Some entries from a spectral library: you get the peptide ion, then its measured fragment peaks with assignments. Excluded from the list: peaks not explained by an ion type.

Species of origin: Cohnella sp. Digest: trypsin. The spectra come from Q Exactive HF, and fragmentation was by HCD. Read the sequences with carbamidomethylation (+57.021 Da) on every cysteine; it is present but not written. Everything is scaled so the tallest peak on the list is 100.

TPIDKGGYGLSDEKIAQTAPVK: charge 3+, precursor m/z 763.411
picco 129.103: 100 (y1-H2O)
picco 136.076: 35 (Imm-Y)
picco 147.114: 72 (y1)
picco 171.114: 43 (a2)
picco 185.129: 35 (internal IA)
picco 199.108: 30 (b2)
picco 312.196: 36 (b3)
picco 343.236: 68 (y3)
picco 515.324: 27 (y5)
picco 542.824: 54 (y10++)
picco 697.375: 30 (y7-NH3)
picco 714.415: 45 (y7)
picco 729.732: 77 (y21+++)
picco 731.371: 40 (b14++)
picco 757.407: 79 (precursor-H2O+++)
picco 827.491: 62 (y8)
picco 867.456: 69 (y17++)
picco 931.502: 52 (y18++)
picco 989.020: 74 (y19++)
picco 1045.564: 42 (y20++)
picco 1333.643: 32 (b13)
Confidence: 99%

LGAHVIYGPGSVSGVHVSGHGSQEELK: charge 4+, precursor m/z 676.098
picco 110.072: 12 (Imm-H)
picco 129.102: 22 (y1-H2O)
picco 136.076: 21 (Imm-Y)
picco 147.113: 22 (y1)
picco 260.196: 15 (y2)
picco 450.284: 14 (a5)
picco 478.276: 22 (b5)
picco 517.776: 23 (b11-H2O++)
picco 526.781: 13 (b11++)
picco 591.361: 23 (b6)
picco 630.985: 35 (y19+++)
picco 649.987: 15 (y20+++)
picco 654.318: 21 (y12++)
picco 732.369: 34 (y14++)
picco 754.425: 17 (b7)
picco 775.879: 100 (y15++)
picco 790.393: 13 (y7)
picco 811.441: 46 (b8)
picco 825.414: 27 (y16++)
picco 868.928: 27 (y17++)
picco 897.439: 31 (y18++)
picco 1034.543: 15 (b11-H2O)
picco 1052.547: 14 (b11)
picco 1071.510: 18 (y10)
Confidence: 99%

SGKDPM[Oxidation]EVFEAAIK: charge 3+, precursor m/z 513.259
picco 102.055: 21 (Imm-E)
picco 120.081: 84 (Imm-F)
picco 129.103: 100 (y1-H2O)
picco 130.086: 27 (y1-NH3)
picco 147.113: 52 (y1)
picco 260.196: 19 (y2)
picco 316.639: 19 (b6++)
picco 381.159: 36 (b7++)
picco 388.183: 67 (b4)
picco 419.193: 18 (internal FEAA)
picco 531.315: 25 (y5)
picco 632.274: 23 (b6)
picco 678.382: 100 (y6)
picco 761.312: 47 (b7)
picco 777.449: 25 (y7)
picco 906.491: 22 (y8)
Confidence: 99%

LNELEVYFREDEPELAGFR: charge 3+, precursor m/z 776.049
picco 136.076: 11 (Imm-Y)
picco 200.139: 11 (a2)
picco 211.107: 21 (b2-NH3)
picco 228.135: 61 (b2)
picco 244.093: 17 (internal NE)
picco 340.149: 18 (b3-NH3)
picco 357.177: 60 (b3)
picco 395.216: 12 (y7++)
picco 563.331: 11 (y5)
picco 659.827: 12 (y11++)
picco 733.352: 20 (y12++)
picco 789.426: 29 (y7)
picco 814.890: 64 (y13++)
picco 864.422: 66 (y14++)
picco 918.469: 16 (y8)
picco 928.945: 100 (y15++)
picco 985.489: 70 (y16++)
picco 1041.505: 14 (y17-NH3++)
picco 1050.008: 71 (y17++)
picco 1107.030: 35 (y18++)
Confidence: 99%